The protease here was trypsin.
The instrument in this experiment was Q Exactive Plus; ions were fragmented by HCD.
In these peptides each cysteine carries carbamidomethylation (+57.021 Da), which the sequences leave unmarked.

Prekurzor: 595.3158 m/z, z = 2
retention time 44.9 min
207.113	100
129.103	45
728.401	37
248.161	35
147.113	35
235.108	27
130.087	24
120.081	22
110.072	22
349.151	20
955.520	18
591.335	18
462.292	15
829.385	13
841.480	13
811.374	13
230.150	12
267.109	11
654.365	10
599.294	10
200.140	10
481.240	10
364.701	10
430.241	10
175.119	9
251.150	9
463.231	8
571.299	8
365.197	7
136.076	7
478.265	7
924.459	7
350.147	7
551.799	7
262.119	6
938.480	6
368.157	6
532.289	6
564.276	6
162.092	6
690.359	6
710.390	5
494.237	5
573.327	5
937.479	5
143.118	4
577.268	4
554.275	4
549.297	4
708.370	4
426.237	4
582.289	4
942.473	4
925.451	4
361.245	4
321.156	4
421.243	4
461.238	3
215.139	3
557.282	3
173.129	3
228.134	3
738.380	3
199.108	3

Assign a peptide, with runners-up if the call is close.
- SFNLHETITK 0.99

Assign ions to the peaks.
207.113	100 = a2
129.103	45 = y1-H2O
728.401	37 = y6
248.161	35 = y2
147.113	35 = y1
235.108	27 = b2
130.087	24 = y1-NH3
120.081	22 = immonium F
110.072	22 = immonium H
349.151	20 = b3
955.520	18 = y8
591.335	18 = y5
462.292	15 = y4
829.385	13 = b7
841.480	13 = y7
811.374	13 = b7-H2O
230.150	12 = y2-H2O
267.109	11 = HE internal
654.365	10 = unassigned
599.294	10 = b5
200.140	10 = NL-CO internal
481.240	10 = LHET internal
364.701	10 = y6^2+
430.241	10 = unassigned
175.119	9 = unassigned
251.150	9 = LH internal
463.231	8 = unassigned
571.299	8 = a5
365.197	7 = unassigned
136.076	7 = unassigned
478.265	7 = y8^2+
924.459	7 = b8-H2O
350.147	7 = HET-H2O internal
551.799	7 = y9^2+
262.119	6 = FN internal
938.480	6 = unassigned
368.157	6 = HET internal
532.289	6 = unassigned
564.276	6 = unassigned
162.092	6 = unassigned
690.359	6 = unassigned
710.390	5 = y6-H2O
494.237	5 = NLHE internal
573.327	5 = y5-H2O
937.479	5 = unassigned
143.118	4 = unassigned
577.268	4 = unassigned
554.275	4 = unassigned
549.297	4 = unassigned
708.370	4 = unassigned
426.237	4 = unassigned
582.289	4 = unassigned
942.473	4 = b8
925.451	4 = b8-NH3
361.245	4 = y3
321.156	4 = a3
421.243	4 = y7^2+
461.238	3 = unassigned
215.139	3 = TI internal
557.282	3 = unassigned
173.129	3 = unassigned
228.134	3 = NL internal
738.380	3 = unassigned
199.108	3 = unassigned

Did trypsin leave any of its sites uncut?
It has none.

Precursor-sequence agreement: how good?
The calculated value is m/z 595.3142, and the resulting error is +2.7 ppm.